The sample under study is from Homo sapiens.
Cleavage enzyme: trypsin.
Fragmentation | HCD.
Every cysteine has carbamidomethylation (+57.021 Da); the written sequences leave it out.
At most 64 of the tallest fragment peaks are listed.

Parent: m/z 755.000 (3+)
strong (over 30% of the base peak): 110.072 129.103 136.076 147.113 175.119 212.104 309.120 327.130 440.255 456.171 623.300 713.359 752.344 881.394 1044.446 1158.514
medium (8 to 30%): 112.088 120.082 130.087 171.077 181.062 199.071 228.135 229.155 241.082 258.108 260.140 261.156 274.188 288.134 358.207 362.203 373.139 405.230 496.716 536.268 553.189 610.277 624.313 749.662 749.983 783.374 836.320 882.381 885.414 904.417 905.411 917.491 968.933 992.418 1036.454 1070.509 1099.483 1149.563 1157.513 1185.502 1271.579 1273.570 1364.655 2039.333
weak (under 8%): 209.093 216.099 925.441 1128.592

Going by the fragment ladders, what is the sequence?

Taking the precursor at m/z 755.000 with its charge of 3+, we get a neutral mass of 2261.978 Da.

y series | from C-terminus | start H2O + H+ (19.018):
y1 175.119: +156.101 = R
y2 274.188: +99.069 = V
y3 405.230: +131.042 = M
y4 536.268: +131.038 = M
y5 623.300: +87.032 = S
y6 752.344: +129.044 = E
y7 881.394: +129.050 = E
y8 1044.446: +163.052 = Y
y10 1271.579: +227.133 = a gap consistent with A + R, or L/I + N, or Q + V
Beyond the last y ion, up to the whole peptide (MH+): 991.41 = a gap, not read here

b ions in order from the N-terminus, measured from a proton (1.007):
b? 199.071: +198.064 = a gap, not read here
b? 327.130: +128.059 = Q
b? 456.171: +129.041 = E
b? 836.320: +380.149 = a gap, not read here
b? 992.418: +156.098 = R

That gives {198.064}QE{380.149}R{227.133}YEESMMVR; these steps do not settle the rest.

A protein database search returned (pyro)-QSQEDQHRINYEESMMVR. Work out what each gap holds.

198.064 = (pyro)-QS (calculated 198.064)
380.149 = DQH (calculated 380.144)
227.133 = IN (calculated 227.127)
Whole peptide: calculated 2261.979 Da, measured 2261.978.

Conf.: firm
Annotated peaks: 110.072 imm H; 112.088 imm R-NH3; 136.076 imm Y; 171.077 a2; 175.119 y1; 181.062 b2-H2O; 199.071 b2; 216.099 internal-SQ; 228.135 internal-IN; 258.108 internal-QE; 274.188 y2; 309.120 b3-H2O; 327.130 b3; 373.139 internal-QED; 405.230 y3; 456.171 b4; 496.716 b8++; 536.268 y4; 553.189 b5-H2O; 610.277 b10++; 623.300 y5; 752.344 y6; 836.320 b7; 881.394 y7; 904.417 y14++; 968.933 y15++; 992.418 b8; 1044.446 y8; 1271.579 y10